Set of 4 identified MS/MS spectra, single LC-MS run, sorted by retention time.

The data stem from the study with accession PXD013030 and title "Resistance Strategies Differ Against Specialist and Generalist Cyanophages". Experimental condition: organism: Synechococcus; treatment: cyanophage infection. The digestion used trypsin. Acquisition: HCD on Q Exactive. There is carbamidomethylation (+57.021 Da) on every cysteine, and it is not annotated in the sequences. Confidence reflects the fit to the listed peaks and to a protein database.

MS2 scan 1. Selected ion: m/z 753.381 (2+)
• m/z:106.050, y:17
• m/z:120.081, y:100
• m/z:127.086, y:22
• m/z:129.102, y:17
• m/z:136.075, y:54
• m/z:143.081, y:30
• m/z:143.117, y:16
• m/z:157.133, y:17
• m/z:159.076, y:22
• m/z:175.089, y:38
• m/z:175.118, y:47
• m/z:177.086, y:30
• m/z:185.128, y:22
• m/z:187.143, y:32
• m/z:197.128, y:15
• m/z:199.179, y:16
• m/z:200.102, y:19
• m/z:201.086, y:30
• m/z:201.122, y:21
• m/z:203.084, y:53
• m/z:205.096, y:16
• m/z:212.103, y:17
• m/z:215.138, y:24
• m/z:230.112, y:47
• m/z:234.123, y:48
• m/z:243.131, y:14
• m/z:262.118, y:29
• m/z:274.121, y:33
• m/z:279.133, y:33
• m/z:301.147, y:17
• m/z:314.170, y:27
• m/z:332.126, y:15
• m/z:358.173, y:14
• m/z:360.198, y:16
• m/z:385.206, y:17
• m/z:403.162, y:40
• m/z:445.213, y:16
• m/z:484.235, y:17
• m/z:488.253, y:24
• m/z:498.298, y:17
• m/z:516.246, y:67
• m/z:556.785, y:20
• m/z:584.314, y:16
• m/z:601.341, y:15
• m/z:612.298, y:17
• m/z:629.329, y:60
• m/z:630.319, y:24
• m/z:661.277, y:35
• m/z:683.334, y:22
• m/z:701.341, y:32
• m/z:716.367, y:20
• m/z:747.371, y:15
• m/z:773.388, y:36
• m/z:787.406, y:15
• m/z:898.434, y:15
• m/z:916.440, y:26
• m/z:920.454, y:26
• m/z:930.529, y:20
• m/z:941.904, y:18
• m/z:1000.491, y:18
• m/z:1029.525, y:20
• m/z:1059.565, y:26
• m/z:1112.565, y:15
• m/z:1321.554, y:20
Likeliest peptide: AMAELLGTELTQAAS 99%
Molecular formula: C63H108N16O24S
Order taken from the database: A1-M2, G7-E9, T11-A13
Assigned peaks:
• m/z:106.050, y:17, id:y1
• m/z:120.081, y:100, id:unknown
• m/z:127.086, y:22, id:unknown
• m/z:129.102, y:17, id:unknown
• m/z:136.075, y:54, id:unknown
• m/z:143.081, y:30, id:unknown
• m/z:143.117, y:16, id:unknown
• m/z:157.133, y:17, id:unknown
• m/z:159.076, y:22, id:y2-H2O
• m/z:175.089, y:38, id:a2
• m/z:175.118, y:47, id:unknown
• m/z:177.086, y:30, id:y2
• m/z:185.128, y:22, id:unknown
• m/z:187.143, y:32, id:unknown
• m/z:197.128, y:15, id:unknown
• m/z:199.179, y:16, id:unknown
• m/z:200.102, y:19, id:unknown
• m/z:201.086, y:30, id:unknown
• m/z:201.122, y:21, id:unknown
• m/z:203.084, y:53, id:b2
• m/z:205.096, y:16, id:unknown
• m/z:212.103, y:17, id:unknown
• m/z:215.138, y:24, id:unknown
• m/z:230.112, y:47, id:y3-H2O
• m/z:234.123, y:48, id:unknown
• m/z:243.131, y:14, id:unknown
• m/z:262.118, y:29, id:unknown
• m/z:274.121, y:33, id:b3
• m/z:279.133, y:33, id:unknown
• m/z:301.147, y:17, id:internal TQA
• m/z:314.170, y:27, id:internal AEL
• m/z:332.126, y:15, id:internal MAE
• m/z:358.173, y:14, id:y4-H2O
• m/z:360.198, y:16, id:unknown
• m/z:385.206, y:17, id:unknown
• m/z:403.162, y:40, id:b4
• m/z:445.213, y:16, id:internal MAEL
• m/z:484.235, y:17, id:unknown
• m/z:488.253, y:24, id:a5
• m/z:498.298, y:17, id:unknown
• m/z:516.246, y:67, id:b5
• m/z:556.785, y:20, id:unknown
• m/z:584.314, y:16, id:unknown
• m/z:601.341, y:15, id:unknown
• m/z:612.298, y:17, id:unknown
• m/z:629.329, y:60, id:b6
• m/z:630.319, y:24, id:unknown
• m/z:661.277, y:35, id:unknown
• m/z:683.334, y:22, id:unknown
• m/z:701.341, y:32, id:y7-H2O
• m/z:716.367, y:20, id:unknown
• m/z:747.371, y:15, id:unknown
• m/z:773.388, y:36, id:unknown
• m/z:787.406, y:15, id:unknown
• m/z:898.434, y:15, id:b9-H2O
• m/z:916.440, y:26, id:b9
• m/z:920.454, y:26, id:unknown
• m/z:930.529, y:20, id:unknown
• m/z:941.904, y:18, id:unknown
• m/z:1000.491, y:18, id:unknown
• m/z:1029.525, y:20, id:b10
• m/z:1059.565, y:26, id:unknown
• m/z:1112.565, y:15, id:b11-H2O
• m/z:1321.554, y:20, id:unknown

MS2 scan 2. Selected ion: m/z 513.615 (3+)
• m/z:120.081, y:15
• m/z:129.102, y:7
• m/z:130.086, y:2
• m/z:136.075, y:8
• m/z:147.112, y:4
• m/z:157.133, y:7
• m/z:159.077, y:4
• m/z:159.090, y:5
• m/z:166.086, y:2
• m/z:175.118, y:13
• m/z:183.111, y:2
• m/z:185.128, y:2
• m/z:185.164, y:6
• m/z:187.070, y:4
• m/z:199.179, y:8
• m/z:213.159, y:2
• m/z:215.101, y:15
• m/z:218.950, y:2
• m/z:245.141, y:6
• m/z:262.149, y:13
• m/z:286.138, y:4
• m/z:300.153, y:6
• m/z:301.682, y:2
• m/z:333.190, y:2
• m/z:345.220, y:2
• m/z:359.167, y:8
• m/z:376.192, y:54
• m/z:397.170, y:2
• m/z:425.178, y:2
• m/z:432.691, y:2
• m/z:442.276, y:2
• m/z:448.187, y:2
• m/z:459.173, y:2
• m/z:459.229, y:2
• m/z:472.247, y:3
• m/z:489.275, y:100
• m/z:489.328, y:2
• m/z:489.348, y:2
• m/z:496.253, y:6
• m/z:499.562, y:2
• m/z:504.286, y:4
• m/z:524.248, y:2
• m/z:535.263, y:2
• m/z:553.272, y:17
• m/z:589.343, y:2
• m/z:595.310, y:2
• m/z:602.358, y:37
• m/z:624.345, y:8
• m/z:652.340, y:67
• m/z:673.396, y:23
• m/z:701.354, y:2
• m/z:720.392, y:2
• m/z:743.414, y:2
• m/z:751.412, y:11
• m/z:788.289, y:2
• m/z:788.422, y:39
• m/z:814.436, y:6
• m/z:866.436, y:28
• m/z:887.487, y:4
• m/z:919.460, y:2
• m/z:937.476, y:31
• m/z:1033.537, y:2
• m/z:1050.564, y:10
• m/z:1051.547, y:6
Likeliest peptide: KGFYGVVDALINSR 99%
Molecular formula: C70H111N19O20
Order taken from the database: K1-F3
Assigned peaks:
• m/z:120.081, y:15, id:Imm-F
• m/z:129.102, y:7, id:unknown
• m/z:130.086, y:2, id:unknown
• m/z:136.075, y:8, id:Imm-Y
• m/z:147.112, y:4, id:unknown
• m/z:157.133, y:7, id:internal AL-CO
• m/z:159.077, y:4, id:internal DA-CO
• m/z:159.090, y:5, id:unknown
• m/z:166.086, y:2, id:unknown
• m/z:175.118, y:13, id:y1
• m/z:183.111, y:2, id:unknown
• m/z:185.128, y:2, id:internal AL
• m/z:185.164, y:6, id:unknown
• m/z:187.070, y:4, id:internal DA
• m/z:199.179, y:8, id:unknown
• m/z:213.159, y:2, id:unknown
• m/z:215.101, y:15, id:internal VD
• m/z:218.950, y:2, id:unknown
• m/z:245.141, y:6, id:y4++
• m/z:262.149, y:13, id:y2
• m/z:286.138, y:4, id:internal VDA
• m/z:300.153, y:6, id:internal DAL
• m/z:301.682, y:2, id:y5++
• m/z:333.190, y:2, id:b3
• m/z:345.220, y:2, id:unknown
• m/z:359.167, y:8, id:y3-NH3
• m/z:376.192, y:54, id:y3
• m/z:397.170, y:2, id:unknown
• m/z:425.178, y:2, id:internal GFYG
• m/z:432.691, y:2, id:unknown
• m/z:442.276, y:2, id:unknown
• m/z:448.187, y:2, id:unknown
• m/z:459.173, y:2, id:unknown
• m/z:459.229, y:2, id:unknown
• m/z:472.247, y:3, id:y4-NH3
• m/z:489.275, y:100, id:y4
• m/z:489.328, y:2, id:unknown
• m/z:489.348, y:2, id:unknown
• m/z:496.253, y:6, id:b4
• m/z:499.562, y:2, id:unknown
• m/z:504.286, y:4, id:unknown
• m/z:524.248, y:2, id:unknown
• m/z:535.263, y:2, id:b5-H2O
• m/z:553.272, y:17, id:b5
• m/z:589.343, y:2, id:unknown
• m/z:595.310, y:2, id:y11-NH3++
• m/z:602.358, y:37, id:y5
• m/z:624.345, y:8, id:a6
• m/z:652.340, y:67, id:b6
• m/z:673.396, y:23, id:y6
• m/z:701.354, y:2, id:unknown
• m/z:720.392, y:2, id:unknown
• m/z:743.414, y:2, id:unknown
• m/z:751.412, y:11, id:b7
• m/z:788.289, y:2, id:unknown
• m/z:788.422, y:39, id:y7
• m/z:814.436, y:6, id:unknown
• m/z:866.436, y:28, id:b8
• m/z:887.487, y:4, id:y8
• m/z:919.460, y:2, id:b9-H2O
• m/z:937.476, y:31, id:b9
• m/z:1033.537, y:2, id:b10-NH3
• m/z:1050.564, y:10, id:b10
• m/z:1051.547, y:6, id:unknown

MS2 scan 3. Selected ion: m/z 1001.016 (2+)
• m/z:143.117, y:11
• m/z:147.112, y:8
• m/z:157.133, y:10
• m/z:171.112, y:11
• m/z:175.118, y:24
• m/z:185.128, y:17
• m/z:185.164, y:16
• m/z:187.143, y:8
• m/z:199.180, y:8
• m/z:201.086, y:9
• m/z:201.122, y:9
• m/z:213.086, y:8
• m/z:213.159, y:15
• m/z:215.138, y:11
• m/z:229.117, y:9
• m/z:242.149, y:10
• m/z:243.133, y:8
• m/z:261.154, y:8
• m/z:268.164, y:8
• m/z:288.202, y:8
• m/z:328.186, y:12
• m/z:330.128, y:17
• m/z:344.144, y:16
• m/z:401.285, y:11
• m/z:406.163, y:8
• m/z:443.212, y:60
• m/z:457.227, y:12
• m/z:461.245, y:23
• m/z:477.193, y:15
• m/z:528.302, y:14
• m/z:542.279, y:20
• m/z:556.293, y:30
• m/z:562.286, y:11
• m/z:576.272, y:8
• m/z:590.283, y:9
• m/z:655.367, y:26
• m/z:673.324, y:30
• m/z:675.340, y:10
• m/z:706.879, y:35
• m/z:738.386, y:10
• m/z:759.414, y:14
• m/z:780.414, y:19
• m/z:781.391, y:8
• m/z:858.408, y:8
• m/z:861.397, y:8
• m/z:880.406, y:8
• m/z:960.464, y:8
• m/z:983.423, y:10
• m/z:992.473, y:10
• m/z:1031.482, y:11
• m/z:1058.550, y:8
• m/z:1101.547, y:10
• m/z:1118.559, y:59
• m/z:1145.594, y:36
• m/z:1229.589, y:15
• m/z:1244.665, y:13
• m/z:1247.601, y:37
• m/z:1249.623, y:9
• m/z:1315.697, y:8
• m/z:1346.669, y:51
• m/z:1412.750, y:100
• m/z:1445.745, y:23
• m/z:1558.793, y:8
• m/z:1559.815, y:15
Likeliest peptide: LVDDLVVEPFDHTFLNK 99%
Molecular formula: C93H141N21O28
Order taken from the database: L1-V2, P9-D11, H12-L15
Assigned peaks:
• m/z:143.117, y:11, id:unknown
• m/z:147.112, y:8, id:y1
• m/z:157.133, y:10, id:unknown
• m/z:171.112, y:11, id:unknown
• m/z:175.118, y:24, id:unknown
• m/z:185.128, y:17, id:unknown
• m/z:185.164, y:16, id:a2
• m/z:187.143, y:8, id:unknown
• m/z:199.180, y:8, id:unknown
• m/z:201.086, y:9, id:unknown
• m/z:201.122, y:9, id:unknown
• m/z:213.086, y:8, id:unknown
• m/z:213.159, y:15, id:b2
• m/z:215.138, y:11, id:unknown
• m/z:229.117, y:9, id:unknown
• m/z:242.149, y:10, id:unknown
• m/z:243.133, y:8, id:unknown
• m/z:261.154, y:8, id:y2
• m/z:268.164, y:8, id:unknown
• m/z:288.202, y:8, id:unknown
• m/z:328.186, y:12, id:b3
• m/z:330.128, y:17, id:internal VDD
• m/z:344.144, y:16, id:internal DDL
• m/z:401.285, y:11, id:unknown
• m/z:406.163, y:8, id:unknown
• m/z:443.212, y:60, id:b4
• m/z:457.227, y:12, id:unknown
• m/z:461.245, y:23, id:unknown
• m/z:477.193, y:15, id:unknown
• m/z:528.302, y:14, id:a5
• m/z:542.279, y:20, id:unknown
• m/z:556.293, y:30, id:b5
• m/z:562.286, y:11, id:unknown
• m/z:576.272, y:8, id:unknown
• m/z:590.283, y:9, id:unknown
• m/z:655.367, y:26, id:b6
• m/z:673.324, y:30, id:unknown
• m/z:675.340, y:10, id:unknown
• m/z:706.879, y:35, id:unknown
• m/z:738.386, y:10, id:unknown
• m/z:759.414, y:14, id:y6
• m/z:780.414, y:19, id:unknown
• m/z:781.391, y:8, id:unknown
• m/z:858.408, y:8, id:unknown
• m/z:861.397, y:8, id:unknown
• m/z:880.406, y:8, id:unknown
• m/z:960.464, y:8, id:unknown
• m/z:983.423, y:10, id:unknown
• m/z:992.473, y:10, id:unknown
• m/z:1031.482, y:11, id:unknown
• m/z:1058.550, y:8, id:unknown
• m/z:1101.547, y:10, id:y9-NH3
• m/z:1118.559, y:59, id:y9
• m/z:1145.594, y:36, id:unknown
• m/z:1229.589, y:15, id:y10-H2O
• m/z:1244.665, y:13, id:unknown
• m/z:1247.601, y:37, id:y10
• m/z:1249.623, y:9, id:unknown
• m/z:1315.697, y:8, id:unknown
• m/z:1346.669, y:51, id:y11
• m/z:1412.750, y:100, id:unknown
• m/z:1445.745, y:23, id:y12
• m/z:1558.793, y:8, id:unknown
• m/z:1559.815, y:15, id:unknown

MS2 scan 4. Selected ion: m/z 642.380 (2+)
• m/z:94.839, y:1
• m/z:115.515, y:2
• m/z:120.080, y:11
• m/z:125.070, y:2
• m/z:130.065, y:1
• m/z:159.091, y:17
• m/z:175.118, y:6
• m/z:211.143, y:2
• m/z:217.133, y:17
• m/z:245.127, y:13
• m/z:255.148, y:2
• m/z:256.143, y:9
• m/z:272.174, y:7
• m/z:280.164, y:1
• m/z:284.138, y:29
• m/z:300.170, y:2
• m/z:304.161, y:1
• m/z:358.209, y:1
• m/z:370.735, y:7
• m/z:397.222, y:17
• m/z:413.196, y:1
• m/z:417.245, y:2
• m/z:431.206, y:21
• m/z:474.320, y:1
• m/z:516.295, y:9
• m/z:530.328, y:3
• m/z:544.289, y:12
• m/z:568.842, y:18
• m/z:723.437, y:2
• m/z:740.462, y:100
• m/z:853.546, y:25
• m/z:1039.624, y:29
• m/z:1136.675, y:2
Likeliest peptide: FPWLPLLLER 99%
Molecular formula: C65H98N14O13
Order taken from the database: P5-L6
Assigned peaks:
• m/z:94.839, y:1, id:unknown
• m/z:115.515, y:2, id:unknown
• m/z:120.080, y:11, id:Imm-F
• m/z:125.070, y:2, id:unknown
• m/z:130.065, y:1, id:unknown
• m/z:159.091, y:17, id:Imm-W
• m/z:175.118, y:6, id:y1
• m/z:211.143, y:2, id:internal LP
• m/z:217.133, y:17, id:a2
• m/z:245.127, y:13, id:b2
• m/z:255.148, y:2, id:unknown
• m/z:256.143, y:9, id:internal PW-CO
• m/z:272.174, y:7, id:internal WL-CO
• m/z:280.164, y:1, id:unknown
• m/z:284.138, y:29, id:internal PW
• m/z:300.170, y:2, id:internal WL
• m/z:304.161, y:1, id:y2
• m/z:358.209, y:1, id:unknown
• m/z:370.735, y:7, id:y6++
• m/z:397.222, y:17, id:internal PWL
• m/z:413.196, y:1, id:b3-H2O
• m/z:417.245, y:2, id:y3
• m/z:431.206, y:21, id:b3
• m/z:474.320, y:1, id:unknown
• m/z:516.295, y:9, id:a4
• m/z:530.328, y:3, id:y4
• m/z:544.289, y:12, id:b4
• m/z:568.842, y:18, id:y9++
• m/z:723.437, y:2, id:y6-NH3
• m/z:740.462, y:100, id:y6
• m/z:853.546, y:25, id:y7
• m/z:1039.624, y:29, id:y8
• m/z:1136.675, y:2, id:y9